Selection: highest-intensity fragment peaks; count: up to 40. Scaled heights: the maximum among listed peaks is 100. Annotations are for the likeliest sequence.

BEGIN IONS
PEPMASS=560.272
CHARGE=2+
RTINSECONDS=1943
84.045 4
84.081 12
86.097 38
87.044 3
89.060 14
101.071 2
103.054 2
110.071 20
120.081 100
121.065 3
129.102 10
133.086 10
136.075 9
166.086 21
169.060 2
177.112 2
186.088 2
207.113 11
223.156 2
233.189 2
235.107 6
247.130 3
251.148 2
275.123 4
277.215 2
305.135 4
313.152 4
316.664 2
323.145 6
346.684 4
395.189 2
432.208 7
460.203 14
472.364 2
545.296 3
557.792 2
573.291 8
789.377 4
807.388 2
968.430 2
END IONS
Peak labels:
| m/z | ion |
|---|---|
| 166.086 | y1 +F |
| 313.152 | y2 +F |
| 186.088 | b2 +GQ |
| 323.145 | b3 +H |
| 460.203 | b4 +H |
| 573.291 | b5 +I |
| 807.388 | b7 +FS |
| 169.060 | b2-NH3 |
| 305.135 | b3-H2O |
| 789.377 | b7-H2O |
| 395.189 | b7-H2O 2+ |
| 432.208 | a4 |
| 545.296 | a5 |
| 207.113 | internal FS-CO |
| 223.156 | internal HI-CO |
| 235.107 | internal FS |
| 247.130 | internal HH-CO |
| 251.148 | internal HI |
| 275.123 | internal HH |
| 84.045 | Q-NH3 immonium |
| 86.097 | L/I immonium |
| 101.071 | Q immonium |
| 110.071 | H immonium |
| 120.081 | F immonium |
Best match: GQHHIFSFF
Reliability: very high, 99%
Formula: C55H70N14O12 | Calculated monoisotopic mass: 1118.5298 Da | Explained intensity: 77% | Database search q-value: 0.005 | Organism: Homo sapiens

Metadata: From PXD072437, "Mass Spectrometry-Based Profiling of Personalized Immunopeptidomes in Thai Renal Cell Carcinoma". Organism of origin: Homo sapiens. Immunopeptidomes of renal cell carcinoma tumours from 13 patients were profiled to find tumour-specific HLA class I ligands and neoantigens. Patient exome sequencing gave personalised protein databases. Peptides were identified by database search and de novo sequencing, and each tumour's peptides were fractionated and run as a fraction series. Sample details: material: kidney tumour tissue; clinical group: renal cell carcinoma; extract: HLA class I immunopeptides (W6/32 immunoprecipitation); fraction: 8. Prep note: protease digestion skipped. Source instrument: Q Exactive HF.